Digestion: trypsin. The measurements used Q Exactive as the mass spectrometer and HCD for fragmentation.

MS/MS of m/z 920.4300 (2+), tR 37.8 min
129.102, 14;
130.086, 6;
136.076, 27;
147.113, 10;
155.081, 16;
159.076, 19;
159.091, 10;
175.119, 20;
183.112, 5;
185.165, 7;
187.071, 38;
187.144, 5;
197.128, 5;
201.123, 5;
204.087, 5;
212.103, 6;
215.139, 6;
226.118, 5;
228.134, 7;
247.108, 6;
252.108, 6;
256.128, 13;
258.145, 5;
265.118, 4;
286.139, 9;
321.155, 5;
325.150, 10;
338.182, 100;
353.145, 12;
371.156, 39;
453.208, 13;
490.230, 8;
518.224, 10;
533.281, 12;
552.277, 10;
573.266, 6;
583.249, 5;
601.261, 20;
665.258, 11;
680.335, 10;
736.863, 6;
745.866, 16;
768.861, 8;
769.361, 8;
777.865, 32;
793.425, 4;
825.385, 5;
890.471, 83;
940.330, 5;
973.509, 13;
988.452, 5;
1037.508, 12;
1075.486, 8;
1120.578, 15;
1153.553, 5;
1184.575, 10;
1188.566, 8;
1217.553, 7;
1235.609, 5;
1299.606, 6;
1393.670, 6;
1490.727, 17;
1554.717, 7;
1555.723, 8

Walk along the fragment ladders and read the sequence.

Precursor m/z 920.4300, charge 2+, neutral mass 1838.845 Da.

For the y series, read from the C-terminus and start from water plus a proton (19.018):
y1 175.119: +156.101 = R
y2 338.182: +163.063 = Y
y3 453.208: +115.026 = D
y4 552.277: +99.069 = V
y5 680.335: +128.058 = Q
y6 793.425: +113.090 = L/I
y7 890.471: +97.046 = P
y8 1037.508: +147.037 = M(+15.99)
y9 1184.575: +147.067 = F
y10 1299.606: +115.031 = D
y? 1554.717: +255.111 = an unassigned stretch
Delta (MH+ - last y): 285.14 = a gap that fits E + R, or V + W (order open)

b ions in order from the N-terminus, measured from a proton (1.007):
b? 187.071: +186.064 = a gap that fits W, or A + D, or E + G (order open)
b? 286.139: +99.068 = V

That gives [186.064 Da]V[255.111 Da]DFM[Oxidation]PLQVDYR; these steps do not settle the rest. Read L as L or I.

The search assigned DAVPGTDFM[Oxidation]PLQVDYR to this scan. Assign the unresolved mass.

- DA: calculated 186.064, observed 186.064
- PGT: calculated 255.122, observed 255.111
Its calculated mass is 1838.851 Da, and the precursor gives 1838.845.

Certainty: very high, 99%
Peak assignments: 175.119 y1, 338.182 y2, 453.208 y3, 552.277 y4, 680.335 y5, 793.425 y6, 890.471 y7, 1037.508 y8, 1184.575 y9, 1299.606 y10, 1554.717 y13, 777.865 y13++, 187.071 b2, 286.139 b3, 321.155 y2-NH3, 973.509 y8-CH4SO, 1120.578 y9-CH4SO, 1235.609 y10-CH4SO, 1393.670 y12-CH4SO, 1490.727 y13-CH4SO, 745.866 y13-CH4SO++, 768.861 y13-H2O++, 159.076 a2, 258.145 a3, 155.081 internal PG, 197.128 internal VP, 228.134 internal QV, 256.128 internal PGT, 371.156 internal PGTD, 518.224 internal PGTDF, 665.258 internal PGTDFM[Oxidation], 136.076 immonium Y, 769.361 y13-H2O++ iso1, 1555.723 y13 iso1